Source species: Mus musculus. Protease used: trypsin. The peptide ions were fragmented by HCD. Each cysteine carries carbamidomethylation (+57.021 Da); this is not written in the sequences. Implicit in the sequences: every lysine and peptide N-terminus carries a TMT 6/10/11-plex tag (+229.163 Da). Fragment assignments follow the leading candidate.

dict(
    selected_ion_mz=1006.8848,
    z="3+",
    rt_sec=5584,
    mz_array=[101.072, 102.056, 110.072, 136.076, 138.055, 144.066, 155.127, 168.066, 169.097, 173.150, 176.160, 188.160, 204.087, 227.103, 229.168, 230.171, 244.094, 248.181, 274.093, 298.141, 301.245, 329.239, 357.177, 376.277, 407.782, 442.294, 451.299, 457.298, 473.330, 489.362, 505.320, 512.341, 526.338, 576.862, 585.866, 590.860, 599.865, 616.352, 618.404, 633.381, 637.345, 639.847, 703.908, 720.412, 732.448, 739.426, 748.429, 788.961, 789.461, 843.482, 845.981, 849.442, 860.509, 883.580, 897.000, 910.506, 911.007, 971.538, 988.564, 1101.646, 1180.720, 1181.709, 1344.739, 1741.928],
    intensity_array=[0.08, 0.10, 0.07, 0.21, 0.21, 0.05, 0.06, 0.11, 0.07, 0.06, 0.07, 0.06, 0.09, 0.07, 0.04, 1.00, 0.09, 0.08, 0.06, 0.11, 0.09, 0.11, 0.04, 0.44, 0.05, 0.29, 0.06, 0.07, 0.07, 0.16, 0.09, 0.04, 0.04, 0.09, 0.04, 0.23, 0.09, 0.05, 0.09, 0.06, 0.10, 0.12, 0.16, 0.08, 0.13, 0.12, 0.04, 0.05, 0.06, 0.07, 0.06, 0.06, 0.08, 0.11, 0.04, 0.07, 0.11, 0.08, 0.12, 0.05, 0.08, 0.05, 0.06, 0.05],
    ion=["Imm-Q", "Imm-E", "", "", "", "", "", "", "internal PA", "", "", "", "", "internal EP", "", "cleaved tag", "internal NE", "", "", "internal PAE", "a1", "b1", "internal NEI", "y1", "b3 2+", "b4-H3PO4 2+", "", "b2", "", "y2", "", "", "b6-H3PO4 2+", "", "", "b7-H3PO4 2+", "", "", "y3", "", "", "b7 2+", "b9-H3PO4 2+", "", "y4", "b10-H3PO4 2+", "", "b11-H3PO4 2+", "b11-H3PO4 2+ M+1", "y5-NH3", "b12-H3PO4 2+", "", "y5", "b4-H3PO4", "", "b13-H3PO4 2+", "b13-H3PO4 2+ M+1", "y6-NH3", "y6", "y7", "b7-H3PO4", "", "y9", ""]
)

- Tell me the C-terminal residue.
  Lysine (K)

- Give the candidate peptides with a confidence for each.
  {"VQKS(+79.97)PAEPEAVNEIQQNELK": 0.99}

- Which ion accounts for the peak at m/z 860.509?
  Identity of m/z 860.509: y5 - the last 5 residues (QNELK), charge 1+.

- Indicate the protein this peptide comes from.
  Phosphatidylinositide phosphatase SAC2 (Inpp5f, Q8CDA1), residues 1100 to 1119.

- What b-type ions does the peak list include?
  b1, b2, b3 and b7.

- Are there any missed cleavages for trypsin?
  The number of missed sites is 1: after K3.